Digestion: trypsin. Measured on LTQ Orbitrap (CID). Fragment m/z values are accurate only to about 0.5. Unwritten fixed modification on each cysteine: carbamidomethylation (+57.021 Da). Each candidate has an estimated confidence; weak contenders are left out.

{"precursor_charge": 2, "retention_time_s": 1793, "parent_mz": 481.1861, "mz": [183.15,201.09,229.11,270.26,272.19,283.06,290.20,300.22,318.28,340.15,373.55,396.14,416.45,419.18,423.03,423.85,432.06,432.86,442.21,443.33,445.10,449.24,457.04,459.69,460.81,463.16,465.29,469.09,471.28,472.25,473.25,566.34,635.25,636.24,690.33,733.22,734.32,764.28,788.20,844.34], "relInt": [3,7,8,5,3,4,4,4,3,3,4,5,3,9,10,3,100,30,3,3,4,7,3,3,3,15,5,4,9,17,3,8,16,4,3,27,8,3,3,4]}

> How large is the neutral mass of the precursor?
By the relation M = (m/z − 1.00728) × 2, M is 960.358 Da.

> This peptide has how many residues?
Its length is 7 residues.

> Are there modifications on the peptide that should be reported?
Yes, modified as follows: phosphorylation on S3.

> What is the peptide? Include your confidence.
1. VES[+79.9663]FEDR - 0.99

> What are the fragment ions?
290.20 = y2, 419.18 = y3, 566.34 = y4, 733.22 = y5, 229.11 = b2, 396.14 = b3, 272.19 = y2-H2O, 635.25 = y5-H3PO4, 318.28 = y5-H3PO4^2, 764.28 = y6-H3PO4, 844.34 = y6-H2O, 445.10 = b4-H3PO4, 201.09 = a2, 432.06 = precursor-H3PO4^2, 472.25 = precursor-H2O^2, 636.24 = y5-H3PO4+i, 734.32 = y5+i